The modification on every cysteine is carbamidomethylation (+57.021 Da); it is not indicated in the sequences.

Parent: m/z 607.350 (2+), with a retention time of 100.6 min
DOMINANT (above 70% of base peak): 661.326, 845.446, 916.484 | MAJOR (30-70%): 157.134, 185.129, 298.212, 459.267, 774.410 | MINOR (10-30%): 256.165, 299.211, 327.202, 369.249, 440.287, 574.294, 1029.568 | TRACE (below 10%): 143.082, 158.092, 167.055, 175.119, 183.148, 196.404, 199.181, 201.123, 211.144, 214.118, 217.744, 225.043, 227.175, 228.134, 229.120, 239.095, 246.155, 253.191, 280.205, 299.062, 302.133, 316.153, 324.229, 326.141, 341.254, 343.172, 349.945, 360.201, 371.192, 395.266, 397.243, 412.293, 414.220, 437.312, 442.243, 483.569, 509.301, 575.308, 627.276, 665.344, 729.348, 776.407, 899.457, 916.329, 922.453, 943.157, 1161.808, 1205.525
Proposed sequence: ALIAALSDVNAR
Est. probability: 99%
Chemical formula: C52H92N16O17 | Calculated mass: 1212.6826 Da | Share of listed intensity explained: 86% | Residues whose order the peaks leave open: A1-L2
Peak assignments: {"143.082": "internal AA", "157.134": "a2", "158.092": "y1-17", "175.119": "y1", "185.129": "b2", "199.181": "internal LI-28", "201.123": "internal LS", "214.118": "internal VN", "227.175": "internal LI", "246.155": "y2", "256.165": "internal IAA", "280.205": "b3-18", "298.212": "b3", "302.133": "internal SDV", "341.254": "a4", "343.172": "y3-17", "360.201": "y3", "369.249": "b4", "412.293": "a5", "414.220": "y8-18(2+)", "440.287": "b5", "442.243": "y4-17", "459.267": "y4", "574.294": "y5", "661.326": "y6", "774.410": "y7", "845.446": "y8", "899.457": "y9-17", "916.484": "y9", "1029.568": "y10"}

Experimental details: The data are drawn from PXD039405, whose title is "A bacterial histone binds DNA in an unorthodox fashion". Recorded for this sample: organism: Bdellovibrio bacteriovorus; material: cells; extract: whole cell extract; method: Q Exactive, HCD, 120 min gradient. The digest was prepared with trypsin. Fragmentation by HCD.